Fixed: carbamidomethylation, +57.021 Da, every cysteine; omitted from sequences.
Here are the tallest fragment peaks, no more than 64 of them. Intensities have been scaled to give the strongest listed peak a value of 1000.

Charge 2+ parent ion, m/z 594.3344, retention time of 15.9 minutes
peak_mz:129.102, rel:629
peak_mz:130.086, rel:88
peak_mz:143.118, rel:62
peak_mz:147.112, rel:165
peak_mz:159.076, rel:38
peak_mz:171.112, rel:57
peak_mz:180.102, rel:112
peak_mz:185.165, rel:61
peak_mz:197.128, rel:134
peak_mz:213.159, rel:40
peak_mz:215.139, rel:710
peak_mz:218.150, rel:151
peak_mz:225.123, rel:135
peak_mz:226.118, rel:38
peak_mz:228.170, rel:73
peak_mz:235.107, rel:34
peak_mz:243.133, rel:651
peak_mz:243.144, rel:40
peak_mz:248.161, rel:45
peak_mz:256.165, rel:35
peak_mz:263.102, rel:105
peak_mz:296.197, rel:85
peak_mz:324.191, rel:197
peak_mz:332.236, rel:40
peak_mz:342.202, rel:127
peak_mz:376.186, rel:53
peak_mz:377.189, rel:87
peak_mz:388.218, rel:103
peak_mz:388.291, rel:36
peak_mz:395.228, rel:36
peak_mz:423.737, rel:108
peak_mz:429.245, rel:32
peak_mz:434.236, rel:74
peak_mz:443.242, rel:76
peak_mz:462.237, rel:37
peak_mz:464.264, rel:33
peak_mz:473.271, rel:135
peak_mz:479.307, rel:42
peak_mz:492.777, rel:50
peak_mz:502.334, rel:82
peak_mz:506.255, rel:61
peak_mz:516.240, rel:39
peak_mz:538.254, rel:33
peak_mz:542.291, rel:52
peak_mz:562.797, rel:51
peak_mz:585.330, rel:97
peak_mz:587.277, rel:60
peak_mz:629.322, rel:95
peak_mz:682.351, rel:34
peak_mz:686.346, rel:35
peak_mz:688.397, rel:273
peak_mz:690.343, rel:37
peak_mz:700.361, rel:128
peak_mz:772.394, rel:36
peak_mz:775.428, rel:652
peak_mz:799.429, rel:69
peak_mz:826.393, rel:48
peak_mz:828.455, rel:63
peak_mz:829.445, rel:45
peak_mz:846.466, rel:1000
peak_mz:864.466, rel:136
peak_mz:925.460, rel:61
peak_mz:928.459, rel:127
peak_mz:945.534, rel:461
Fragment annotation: 129.102 (y1-H2O) | 130.086 (y1-NH3) | 143.118 (internal-VA-CO) | 147.112 (y1) | 159.076 (internal-AS) | 171.112 (internal-VA) | 185.165 (internal-LV-CO) | 213.159 (internal-LV) | 215.139 (a2) | 225.123 (b2-H2O) | 243.133 (b2) | 243.144 (internal-NK) | 324.191 (b3-H2O) | 342.202 (b3) | 388.218 (y7^2) | 388.291 (y3) | 395.228 (b4-H2O) | 423.737 (y8^2) | 464.264 (y9-H2O^2) | 473.271 (y9^2) | 502.334 (y4) | 585.330 (precursor-H2O^2) | 688.397 (y6) | 775.428 (y7) | 828.455 (y8-H2O) | 829.445 (y8-NH3) | 846.466 (y8) | 945.534 (y9)
Best match: ELVASGENKIK, confident, 99%
Precursor error: -1.3 ppm
Cleavages seen: 7 of 10
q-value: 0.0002
From protein: Glutaminase kidney isoform, mitochondrial (GLS, O94925)
Organism: Homo sapiens
Order not fixed by the main ion series: E1-L2, G6-E7, K9-I10

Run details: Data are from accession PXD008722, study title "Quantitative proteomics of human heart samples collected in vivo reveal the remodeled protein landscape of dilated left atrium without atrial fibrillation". Sample species: Homo sapiens. Experimental condition: material: right atrium biopsy; clinical group: mitral valve regurgitation; fraction: 3. Enzymatic digestion was performed using trypsin. Instrument used: Q Exactive. Fragmentation used: HCD.